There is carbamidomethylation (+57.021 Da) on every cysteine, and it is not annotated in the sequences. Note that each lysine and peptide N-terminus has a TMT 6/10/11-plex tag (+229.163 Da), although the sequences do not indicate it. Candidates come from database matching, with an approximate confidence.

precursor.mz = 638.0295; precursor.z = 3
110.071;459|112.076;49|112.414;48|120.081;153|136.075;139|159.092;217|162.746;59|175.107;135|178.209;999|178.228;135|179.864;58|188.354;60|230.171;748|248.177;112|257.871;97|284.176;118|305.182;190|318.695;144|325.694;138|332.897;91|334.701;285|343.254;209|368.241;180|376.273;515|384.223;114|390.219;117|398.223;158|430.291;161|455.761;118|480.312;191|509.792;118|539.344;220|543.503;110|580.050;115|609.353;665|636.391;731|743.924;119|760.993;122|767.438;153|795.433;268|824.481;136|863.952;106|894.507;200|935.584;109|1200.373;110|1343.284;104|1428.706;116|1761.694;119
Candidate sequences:
1) IHEWVPPSTPYK, probability 99%
Modified residues: only the fixed ones
Elemental formula: C86[13C]8H140N18[15N]2O22
Cleavages seen: 9 of 11
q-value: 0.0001
Precursor neutral mass: 1911.067 Da
Interpreted peaks:
| m/z | ion |
|---|---|
| 376.273 | y1 |
| 539.344 | y2 |
| 636.391 | y3 |
| 318.695 | y3^2 |
| 824.481 | y5 |
| 509.792 | y7^2 |
| 343.254 | b1 |
| 480.312 | b2 |
| 609.353 | b3 |
| 305.182 | b3^2 |
| 795.433 | b4 |
| 398.223 | b4^2 |
| 894.507 | b5 |
| 767.438 | a4 |
| 110.071 | imm H |
| 136.075 | imm Y |
| 159.092 | imm W |
| 230.171 | whole tag |

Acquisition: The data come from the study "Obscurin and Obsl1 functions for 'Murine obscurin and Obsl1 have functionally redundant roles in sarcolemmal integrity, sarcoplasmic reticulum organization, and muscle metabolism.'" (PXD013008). In terms of species, the sample is from Mus musculus. Sample conditions: run type: fraction series; material: tibialis anterior muscle. The protease used was trypsin. Fragmentation: HCD; instrument: LTQ Orbitrap Elite.